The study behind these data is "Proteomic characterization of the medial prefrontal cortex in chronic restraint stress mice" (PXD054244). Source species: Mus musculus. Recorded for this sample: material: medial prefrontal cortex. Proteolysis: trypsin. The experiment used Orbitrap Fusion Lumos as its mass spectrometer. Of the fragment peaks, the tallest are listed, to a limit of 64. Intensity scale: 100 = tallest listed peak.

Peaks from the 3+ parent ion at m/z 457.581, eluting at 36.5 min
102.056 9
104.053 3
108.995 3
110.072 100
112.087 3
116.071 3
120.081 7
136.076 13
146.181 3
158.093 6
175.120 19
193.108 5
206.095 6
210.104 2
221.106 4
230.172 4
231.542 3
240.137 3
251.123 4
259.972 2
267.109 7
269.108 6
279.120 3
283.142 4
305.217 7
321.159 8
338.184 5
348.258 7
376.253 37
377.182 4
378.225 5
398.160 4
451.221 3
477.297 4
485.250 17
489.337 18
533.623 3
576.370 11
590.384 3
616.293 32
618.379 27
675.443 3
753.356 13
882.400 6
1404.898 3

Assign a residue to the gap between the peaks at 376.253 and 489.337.
The gap comes to 113.084. The residue that fits is leucine or isoleucine (L/I), residue mass 113.084.

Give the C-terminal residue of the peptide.
R, that is, arginine.

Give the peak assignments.
175.12 (y1 +R) | 338.18 (y2 +Y) | 485.25 (y3 +F) | 616.29 (y4 +M) | 753.36 (y5 +H) | 377.18 (y5²⁺) | 882.40 (y6 +E) | 376.25 (b1 +(tmtpro)-A) | 489.34 (b2 +I) | 618.38 (b3 +E) | 378.23 (b4²⁺ +H) | 158.09 (y1-NH3) | 321.16 (y2-NH3) | 348.26 (a1) | 590.38 (a3) | 251.12 (int MF-CO) | 267.11 (int EH) | 269.11 (int HM) | 279.12 (int MF) | 102.06 (imm(E)) | 104.05 (imm(M)) | 110.07 (imm(H)) | 112.09 (imm(R-NH3)) | 120.08 (imm(F)) | 136.08 (imm(Y)) | 305.22 (whole tag)

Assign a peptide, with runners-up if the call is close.
(tmtpro)-AIEHMFYR
Estimated confidence: 99%

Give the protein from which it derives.
WASH complex subunit 4 (Washc4, Q3UMB9), residues 485 to 492.

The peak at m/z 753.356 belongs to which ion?
The ion observed at m/z 753.356 is y5. It represents the last 5 residues (HMFYR), charge 1+.

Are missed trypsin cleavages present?
No missed cleavages.

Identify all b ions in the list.
b1, b2, b3 and b4.